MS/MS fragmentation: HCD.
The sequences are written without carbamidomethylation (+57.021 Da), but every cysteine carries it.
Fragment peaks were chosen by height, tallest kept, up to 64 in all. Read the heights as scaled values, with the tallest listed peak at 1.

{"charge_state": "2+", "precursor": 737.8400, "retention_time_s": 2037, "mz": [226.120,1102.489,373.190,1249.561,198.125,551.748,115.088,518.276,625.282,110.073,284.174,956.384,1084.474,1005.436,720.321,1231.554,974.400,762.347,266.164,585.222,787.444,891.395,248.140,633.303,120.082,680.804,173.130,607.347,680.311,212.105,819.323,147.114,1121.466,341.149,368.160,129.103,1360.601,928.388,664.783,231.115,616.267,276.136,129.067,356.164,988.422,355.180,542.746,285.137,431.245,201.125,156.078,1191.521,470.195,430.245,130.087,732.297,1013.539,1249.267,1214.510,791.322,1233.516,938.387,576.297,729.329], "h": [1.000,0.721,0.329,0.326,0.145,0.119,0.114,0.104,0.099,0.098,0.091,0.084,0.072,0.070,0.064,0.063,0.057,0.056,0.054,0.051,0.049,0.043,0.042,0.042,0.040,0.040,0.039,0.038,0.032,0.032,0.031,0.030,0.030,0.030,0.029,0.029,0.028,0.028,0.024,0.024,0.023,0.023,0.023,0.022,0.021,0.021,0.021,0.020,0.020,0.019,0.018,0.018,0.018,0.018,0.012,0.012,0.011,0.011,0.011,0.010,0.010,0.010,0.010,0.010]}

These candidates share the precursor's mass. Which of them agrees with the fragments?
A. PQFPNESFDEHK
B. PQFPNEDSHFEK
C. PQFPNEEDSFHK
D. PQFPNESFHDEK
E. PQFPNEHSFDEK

C (PQFPNEEDSFHK). The b and y ion matches total 12 for A, 11 for B, 15 for C, 13 for D and 13 for E.

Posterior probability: 0.99
Marked peaks:
226.120 → b2
1102.489 → y9
373.190 → b3
1249.561 → y10
198.125 → a2
551.748 → y9^2+
518.276 → y4
625.282 → y10^2+
110.073 → imm H
284.174 → y2
1084.474 → y9-H2O
1005.436 → y8
1231.554 → y10-H2O
762.347 → y6
266.164 → y2-H2O
585.222 → internal PNEED
891.395 → y7
248.140 → internal QF-CO
633.303 → y5
120.082 → imm F
680.804 → y11-NH3^2+
680.311 → y11-H2O^2+
212.105 → internal PN
147.114 → y1
341.149 → internal PNE
129.103 → y1-H2O
1360.601 → y11-NH3
664.783 → b11^2+
276.136 → internal QF
356.164 → b3-NH3
355.180 → b3-H2O
542.746 → y9-H2O^2+
285.137 → internal FH
431.245 → y3
470.195 → internal PNEE
130.087 → y1-NH3
729.329 → parent-NH3^2+